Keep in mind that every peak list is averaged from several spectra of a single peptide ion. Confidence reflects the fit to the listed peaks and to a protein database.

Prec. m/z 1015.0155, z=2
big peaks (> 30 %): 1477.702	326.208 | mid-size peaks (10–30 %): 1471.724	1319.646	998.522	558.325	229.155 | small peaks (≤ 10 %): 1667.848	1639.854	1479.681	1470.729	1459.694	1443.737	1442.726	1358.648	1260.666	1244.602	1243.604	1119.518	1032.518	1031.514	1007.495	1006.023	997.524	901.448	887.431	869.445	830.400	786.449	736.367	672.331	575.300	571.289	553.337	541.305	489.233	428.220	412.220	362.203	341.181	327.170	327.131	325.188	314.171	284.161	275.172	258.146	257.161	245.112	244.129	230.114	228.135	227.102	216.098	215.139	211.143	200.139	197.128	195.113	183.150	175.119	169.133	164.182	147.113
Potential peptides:
1. EAARPEITYPDN(deam)LPVSQK, probability 99%
Mods: deamidation on N12 | Calculated monoisotopic mass: 2028.0164 Da | Protein: ATP-dependent RNA helicase HrpA (hrpA, P43329) | Residues: 65-82 | Taxon: Escherichia coli
Marked peaks:
147.113 y1
244.129 a3
257.161 y2-18
258.146 y2-17
275.172 y2
284.161 int. PVS
362.203 y3
412.220 int. PVSQ
428.220 b4
541.305 y5-17
558.325 y5
736.367 b13(2+)
786.449 y7
869.445 b16-17(2+)
901.448 y8
998.522 y9
1006.023 precursor-18(2+)
1031.514 b9
1032.518 b9 isotope
1243.604 b11
1244.602 y11-18
1358.648 b12
1471.724 b13
1639.854 a15
1667.848 b15

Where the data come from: The sample under study is from Escherichia coli. Fragmentation method: HCD.